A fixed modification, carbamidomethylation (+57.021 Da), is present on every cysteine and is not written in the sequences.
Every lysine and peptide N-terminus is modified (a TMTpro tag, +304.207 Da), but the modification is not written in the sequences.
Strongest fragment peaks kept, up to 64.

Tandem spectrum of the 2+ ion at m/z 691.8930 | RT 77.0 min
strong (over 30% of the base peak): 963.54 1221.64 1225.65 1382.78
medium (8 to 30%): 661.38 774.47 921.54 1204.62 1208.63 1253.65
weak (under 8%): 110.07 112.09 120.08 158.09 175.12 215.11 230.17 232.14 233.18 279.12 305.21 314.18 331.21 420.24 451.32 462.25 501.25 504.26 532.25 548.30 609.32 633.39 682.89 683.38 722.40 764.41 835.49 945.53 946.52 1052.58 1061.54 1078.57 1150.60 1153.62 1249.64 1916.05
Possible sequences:
- DQIIFMVGR - 0.99
PTMs: only the fixed ones
Molecular formula: C56[13C]7H104N14[15N]2O16S
Calculated mass: 1381.7712 Da
Backbone bonds with an ion: 8 of 8
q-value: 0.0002
Peaks accounted for: immonium R-NH3 at 112.09, immonium F at 120.08, y1-NH3 at 158.09, y1 at 175.12, y2-NH3 at 215.11, y2 at 232.14, cleaved tag at 305.21, y3-NH3 at 314.18, y3 at 331.21, b1 at 420.24, y4 at 462.25, b2 at 548.30, y5 at 609.32, a3 at 633.39, b3 at 661.38, precursor-H2O^2+ at 682.89, precursor-NH3^2+ at 683.38, y6 at 722.40, b4 at 774.47, y7 at 835.49, b5 at 921.54, y8-NH3 at 946.52, y8 at 963.54, b6 at 1052.58, precursor at 1382.78

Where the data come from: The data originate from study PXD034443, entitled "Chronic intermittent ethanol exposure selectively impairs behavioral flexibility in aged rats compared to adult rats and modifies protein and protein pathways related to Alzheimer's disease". The sample was taken from Rattus norvegicus. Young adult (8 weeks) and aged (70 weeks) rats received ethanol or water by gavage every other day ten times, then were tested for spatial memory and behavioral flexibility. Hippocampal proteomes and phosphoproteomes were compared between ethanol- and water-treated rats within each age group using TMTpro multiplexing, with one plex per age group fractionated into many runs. Conditions of this sample: material: hippocampus; time: aged (70 weeks old at start); tmt mix: ethanol gavage and water gavage rats; fraction: 9. Proteins were proteolysed with trypsin. Recorded on Q Exactive HF.